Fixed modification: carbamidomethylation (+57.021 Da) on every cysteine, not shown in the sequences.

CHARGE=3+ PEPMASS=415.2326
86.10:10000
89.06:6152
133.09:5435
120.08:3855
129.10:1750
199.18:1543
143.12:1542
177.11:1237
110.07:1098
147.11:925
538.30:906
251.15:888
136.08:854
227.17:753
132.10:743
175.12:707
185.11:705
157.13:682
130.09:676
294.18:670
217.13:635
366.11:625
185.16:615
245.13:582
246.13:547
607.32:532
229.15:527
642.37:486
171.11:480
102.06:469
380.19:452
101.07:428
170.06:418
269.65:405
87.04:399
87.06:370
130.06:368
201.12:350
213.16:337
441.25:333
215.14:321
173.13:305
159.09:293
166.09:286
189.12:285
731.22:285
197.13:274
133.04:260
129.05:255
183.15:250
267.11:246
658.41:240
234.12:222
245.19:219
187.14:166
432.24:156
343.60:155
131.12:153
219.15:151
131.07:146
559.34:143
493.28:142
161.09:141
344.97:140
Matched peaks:
86.10  imm L/I
120.08  imm F
129.10  y1-H2O
110.07  imm H
147.11  y1
538.30  y4
251.15  b2
130.09  y1-NH3
294.18  y2
607.32  b5
102.06  imm E
380.19  b3
269.65  y4 2+
87.06  imm N
441.25  y3
493.28  b4
Top hit: LHELNVPFFK
Estimated probability: 98%
Other candidates: -
Molecular formula: C61H90N14O14
Error: -0.1 ppm
Explained intensity: 42%
Cleavages seen: 8 of 9
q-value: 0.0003
Source protein: N-acetylneuraminate-9-phosphate synthase (Nans, Q99J77)
Location: 122-131
Neutral mass: 1242.676 Da
Peptide ends: one end was not made by the enzyme
Order taken from the database: L1-H2

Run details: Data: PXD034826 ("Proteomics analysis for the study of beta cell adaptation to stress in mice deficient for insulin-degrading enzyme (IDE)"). The analysed material came from Mus musculus. Recorded for this sample: strain: NOD; material: pancreatic islets. Cleavage enzyme: trypsin. The instrument in this experiment was timsTOF. Note that fragments of known charge are reported as if singly charged.